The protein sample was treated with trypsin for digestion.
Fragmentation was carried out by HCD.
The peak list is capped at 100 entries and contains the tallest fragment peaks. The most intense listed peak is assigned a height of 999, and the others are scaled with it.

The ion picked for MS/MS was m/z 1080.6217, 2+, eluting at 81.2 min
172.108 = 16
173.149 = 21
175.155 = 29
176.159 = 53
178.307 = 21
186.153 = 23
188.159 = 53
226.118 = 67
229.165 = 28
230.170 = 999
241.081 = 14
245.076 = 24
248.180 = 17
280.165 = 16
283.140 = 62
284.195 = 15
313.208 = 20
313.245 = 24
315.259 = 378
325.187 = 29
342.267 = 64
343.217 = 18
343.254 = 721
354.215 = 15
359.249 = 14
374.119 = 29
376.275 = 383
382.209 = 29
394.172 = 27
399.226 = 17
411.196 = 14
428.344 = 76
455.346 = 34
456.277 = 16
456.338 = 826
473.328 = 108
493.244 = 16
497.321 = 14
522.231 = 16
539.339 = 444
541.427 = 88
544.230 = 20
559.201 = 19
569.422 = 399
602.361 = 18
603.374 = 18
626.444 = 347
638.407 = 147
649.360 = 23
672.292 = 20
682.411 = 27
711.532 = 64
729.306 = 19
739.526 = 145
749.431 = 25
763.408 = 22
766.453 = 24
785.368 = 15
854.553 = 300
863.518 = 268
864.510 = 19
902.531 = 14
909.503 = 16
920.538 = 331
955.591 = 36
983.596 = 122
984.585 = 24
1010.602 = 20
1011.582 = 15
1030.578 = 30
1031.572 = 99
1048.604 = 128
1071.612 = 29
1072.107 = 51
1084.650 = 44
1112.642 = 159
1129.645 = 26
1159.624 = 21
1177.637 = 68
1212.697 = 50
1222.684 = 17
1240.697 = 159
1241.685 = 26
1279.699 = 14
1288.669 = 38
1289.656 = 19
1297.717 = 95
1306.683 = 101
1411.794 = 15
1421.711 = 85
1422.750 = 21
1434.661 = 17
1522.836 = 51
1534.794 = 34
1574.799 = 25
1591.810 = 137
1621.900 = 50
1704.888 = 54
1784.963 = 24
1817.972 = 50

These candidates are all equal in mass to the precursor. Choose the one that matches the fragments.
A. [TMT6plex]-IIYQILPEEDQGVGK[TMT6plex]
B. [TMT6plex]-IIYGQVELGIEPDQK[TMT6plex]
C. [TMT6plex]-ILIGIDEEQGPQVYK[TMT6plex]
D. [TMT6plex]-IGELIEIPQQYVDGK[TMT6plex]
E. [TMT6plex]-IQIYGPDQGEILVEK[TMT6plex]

[TMT6plex]-ILIGIDEEQGPQVYK[TMT6plex], labeled C.

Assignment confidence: 0.99
Labelled peaks: PQ internal = 226.118 | cleaved tag = 230.170 | DE internal = 245.076 | QGP internal = 283.140 | LIG internal = 284.195 | a1 = 315.259 | PQV internal = 325.187 | b1 = 343.254 | y1-NH3 = 359.249 | DEE internal = 374.119 | y1 = 376.275 | GPQV internal = 382.209 | IGID internal = 399.226 | QGPQ internal = 411.196 | a2 = 428.344 | b2 = 456.338 | y2 = 539.339 | a3 = 541.427 | b3 = 569.422 | b4 = 626.444 | y3 = 638.407 | a5 = 711.532 | b5 = 739.526 | b6 = 854.553 | y5 = 863.518 | y14++ = 909.503 | y6 = 920.538 | b7 = 983.596 | y7-NH3 = 1031.572 | y7 = 1048.604 | p-H2O++ = 1071.612 | p-NH3++ = 1072.107 | a8 = 1084.650 | b8 = 1112.642 | y8-H2O = 1159.624 | y8 = 1177.637 | a9 = 1212.697 | b9-H2O = 1222.684 | b9 = 1240.697 | b10-H2O = 1279.699 | y9-H2O = 1288.669 | y9-NH3 = 1289.656 | b10 = 1297.717 | y9 = 1306.683 | y10 = 1421.711 | b12 = 1522.836 | y11 = 1534.794 | y12-NH3 = 1574.799 | y12 = 1591.810 | b13 = 1621.900 | y13 = 1704.888 | b14 = 1784.963 | y14 = 1817.972